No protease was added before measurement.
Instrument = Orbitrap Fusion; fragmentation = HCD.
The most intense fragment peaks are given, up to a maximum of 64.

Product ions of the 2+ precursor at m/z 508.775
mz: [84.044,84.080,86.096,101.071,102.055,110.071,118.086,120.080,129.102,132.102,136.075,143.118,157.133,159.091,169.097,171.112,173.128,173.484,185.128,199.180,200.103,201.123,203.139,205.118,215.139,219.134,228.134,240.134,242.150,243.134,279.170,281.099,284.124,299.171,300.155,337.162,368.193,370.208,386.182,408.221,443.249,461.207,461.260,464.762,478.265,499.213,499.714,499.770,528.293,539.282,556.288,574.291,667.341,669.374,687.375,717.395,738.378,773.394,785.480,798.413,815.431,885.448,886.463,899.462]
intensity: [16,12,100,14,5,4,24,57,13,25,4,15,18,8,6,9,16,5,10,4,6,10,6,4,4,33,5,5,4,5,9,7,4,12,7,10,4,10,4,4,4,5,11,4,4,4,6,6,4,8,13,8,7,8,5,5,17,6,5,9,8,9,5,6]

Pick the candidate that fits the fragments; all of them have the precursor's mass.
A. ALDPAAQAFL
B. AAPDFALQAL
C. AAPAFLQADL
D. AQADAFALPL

It's A: ALDPAAQAFL.

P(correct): 0.99
Matched peaks: 84.04 (Q-NH3 immonium), 86.10 (L/I immonium), 101.07 (Q immonium), 120.08 (F immonium), 132.10 (y1), 157.13 (a2), 169.10 (PA internal), 185.13 (b2), 200.10 (AQ internal), 240.13 (PAA internal), 279.17 (y2), 284.12 (DPA internal), 300.16 (b3), 368.19 (PAAQ internal), 478.27 (y4), 499.77 (precursor-H2O++), 539.28 (b6), 667.34 (b7), 717.40 (y7), 738.38 (b8), 885.45 (b9)